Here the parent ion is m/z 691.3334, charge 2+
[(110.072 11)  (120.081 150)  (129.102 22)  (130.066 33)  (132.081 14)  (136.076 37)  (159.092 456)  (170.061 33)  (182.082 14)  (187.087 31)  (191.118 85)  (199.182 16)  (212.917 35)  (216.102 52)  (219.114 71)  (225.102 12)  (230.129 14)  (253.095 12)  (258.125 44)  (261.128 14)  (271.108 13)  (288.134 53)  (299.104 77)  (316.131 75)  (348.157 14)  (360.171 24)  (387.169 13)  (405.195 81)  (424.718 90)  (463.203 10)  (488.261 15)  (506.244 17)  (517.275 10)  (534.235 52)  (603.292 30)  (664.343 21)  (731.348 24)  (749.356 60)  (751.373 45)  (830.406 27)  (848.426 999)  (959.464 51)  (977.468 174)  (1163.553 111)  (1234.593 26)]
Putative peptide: FAWEPSFRDQV (confidence 0.99)
Modified residues: none
Elemental formula: C65H88N16O18
Share of listed intensity explained: 84%
Cleavages seen: 7 of 10
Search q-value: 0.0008
Taxon: Homo sapiens
Measured neutral mass: 1380.652 Da
Annotated peaks:
[(110.072 11)(?)  (120.081 150)(Imm-F)  (129.102 22)(?)  (130.066 33)(?)  (132.081 14)(?)  (136.076 37)(?)  (159.092 456)(Imm-W)  (170.061 33)(?)  (182.082 14)(?)  (187.087 31)(?)  (191.118 85)(a2)  (199.182 16)(?)  (212.917 35)(?)  (216.102 52)(?)  (219.114 71)(b2)  (225.102 12)(?)  (230.129 14)(int(AW-CO))  (253.095 12)(?)  (258.125 44)(int(AW))  (261.128 14)(?)  (271.108 13)(?)  (288.134 53)(int(WE-CO))  (299.104 77)(?)  (316.131 75)(int(WE))  (348.157 14)(?)  (360.171 24)(?)  (387.169 13)(int(AWE))  (405.195 81)(b3)  (424.718 90)(y7(2+))  (463.203 10)(?)  (488.261 15)(int(PSFR))  (506.244 17)(a4)  (517.275 10)(y4)  (534.235 52)(b4)  (603.292 30)(int(PSFRD))  (664.343 21)(y5)  (731.348 24)(int(PSFRDQ))  (749.356 60)(?)  (751.373 45)(y6)  (830.406 27)(y7-H2O)  (848.426 999)(y7)  (959.464 51)(y8-H2O)  (977.468 174)(y8)  (1163.553 111)(y9)  (1234.593 26)(y10)]

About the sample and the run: The analysed material came from Homo sapiens. Conditions of this sample: extract: MHC class I immunoprecipitated peptides. Undigested sample; no protease applied. Recorded on orbitrap.